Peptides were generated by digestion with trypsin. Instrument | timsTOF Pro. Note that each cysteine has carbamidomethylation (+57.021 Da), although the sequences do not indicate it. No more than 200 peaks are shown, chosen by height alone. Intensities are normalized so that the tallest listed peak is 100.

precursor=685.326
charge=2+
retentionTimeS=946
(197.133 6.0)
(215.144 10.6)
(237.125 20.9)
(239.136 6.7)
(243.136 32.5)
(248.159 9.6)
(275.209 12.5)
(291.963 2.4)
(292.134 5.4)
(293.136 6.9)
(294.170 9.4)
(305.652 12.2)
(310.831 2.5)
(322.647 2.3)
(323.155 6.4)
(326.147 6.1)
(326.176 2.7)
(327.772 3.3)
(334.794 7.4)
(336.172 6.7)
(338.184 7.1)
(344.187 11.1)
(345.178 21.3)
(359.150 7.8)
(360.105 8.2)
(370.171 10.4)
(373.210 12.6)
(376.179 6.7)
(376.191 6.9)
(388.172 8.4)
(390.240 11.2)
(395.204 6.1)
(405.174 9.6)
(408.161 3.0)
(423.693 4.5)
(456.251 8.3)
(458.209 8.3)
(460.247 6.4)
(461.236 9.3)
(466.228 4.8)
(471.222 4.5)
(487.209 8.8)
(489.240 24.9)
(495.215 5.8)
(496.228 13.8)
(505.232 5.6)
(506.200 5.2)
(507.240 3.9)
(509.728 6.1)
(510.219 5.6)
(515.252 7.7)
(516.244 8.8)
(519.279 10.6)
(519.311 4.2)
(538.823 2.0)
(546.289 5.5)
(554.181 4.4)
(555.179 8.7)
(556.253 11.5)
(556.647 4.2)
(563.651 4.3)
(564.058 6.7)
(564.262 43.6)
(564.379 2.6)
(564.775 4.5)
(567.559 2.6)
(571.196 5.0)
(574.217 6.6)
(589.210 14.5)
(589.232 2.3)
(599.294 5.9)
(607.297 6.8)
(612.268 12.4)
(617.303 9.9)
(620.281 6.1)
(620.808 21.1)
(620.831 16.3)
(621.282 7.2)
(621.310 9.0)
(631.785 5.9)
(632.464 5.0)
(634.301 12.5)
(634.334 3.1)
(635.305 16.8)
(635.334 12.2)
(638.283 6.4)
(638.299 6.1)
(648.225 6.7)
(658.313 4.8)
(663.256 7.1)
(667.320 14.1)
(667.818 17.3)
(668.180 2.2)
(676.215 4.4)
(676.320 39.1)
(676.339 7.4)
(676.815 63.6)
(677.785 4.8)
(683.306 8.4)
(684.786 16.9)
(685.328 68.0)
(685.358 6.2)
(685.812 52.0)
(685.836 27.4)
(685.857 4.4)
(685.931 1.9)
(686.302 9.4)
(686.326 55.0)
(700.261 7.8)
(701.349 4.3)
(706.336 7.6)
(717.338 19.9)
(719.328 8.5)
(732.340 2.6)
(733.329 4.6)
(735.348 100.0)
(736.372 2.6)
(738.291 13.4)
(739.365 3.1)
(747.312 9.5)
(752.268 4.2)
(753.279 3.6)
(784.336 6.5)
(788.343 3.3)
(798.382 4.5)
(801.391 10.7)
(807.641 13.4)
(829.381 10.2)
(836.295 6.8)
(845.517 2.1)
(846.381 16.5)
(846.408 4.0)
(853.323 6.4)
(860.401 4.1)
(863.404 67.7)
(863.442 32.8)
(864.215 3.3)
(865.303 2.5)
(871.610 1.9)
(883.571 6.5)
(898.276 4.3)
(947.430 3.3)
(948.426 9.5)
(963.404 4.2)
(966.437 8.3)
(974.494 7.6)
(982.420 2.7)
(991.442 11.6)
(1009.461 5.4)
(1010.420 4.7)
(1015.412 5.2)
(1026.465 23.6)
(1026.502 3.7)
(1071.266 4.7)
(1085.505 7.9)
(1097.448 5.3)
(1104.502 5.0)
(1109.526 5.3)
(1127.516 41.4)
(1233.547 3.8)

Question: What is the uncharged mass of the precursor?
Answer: Taking the proton mass 1.00728 off the m/z and then multiplying by 2 gives 1368.637 Da.

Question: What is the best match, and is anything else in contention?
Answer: ELTYQTDEDKK
P(correct): 99%

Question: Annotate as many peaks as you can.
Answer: b(2) = 243.136, y(2) = 275.209, b(3)-H2O = 326.176, b(3) = 344.187, int. DED = 360.105, y(3)-NH3 = 373.210, y(3) = 390.240, y(7)-NH3++ = 423.693, b(4)-H2O = 489.240, y(8)-NH3++ = 505.232, b(4) = 507.240, y(4) = 519.279, y(9)++ = 564.262, b(10)++ = 612.268, b(5)-H2O = 617.303, y(10)++ = 620.808, y(10)++ 13C = 621.310, y(5) = 634.301, b(5) = 635.305, prec-H2O++ = 676.320, prec-NH3++ = 676.815, prec++ = 685.328, prec++ 13C = 685.836, y(6)-H2O = 717.338, b(6)-NH3 = 719.328, y(6) = 735.348, y(7)-NH3 = 846.381, y(7) = 863.404, b(8)-NH3 = 963.404, y(8)-NH3 = 1009.461, y(8) = 1026.465, y(9)-H2O = 1109.526, y(9) = 1127.516

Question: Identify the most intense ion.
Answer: The peak at m/z 735.348 comes from y(6), that is, the last 6 residues (TDEDKK), charge 1+.

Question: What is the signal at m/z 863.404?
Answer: Identity of m/z 863.404: y(7) - the last 7 residues (QTDEDKK), charge 1+.

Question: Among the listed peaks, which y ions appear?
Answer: y2, y3, y4, y5, y6, y7, y8, y9 and y10.

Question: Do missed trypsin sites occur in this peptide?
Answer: 1 (after K10).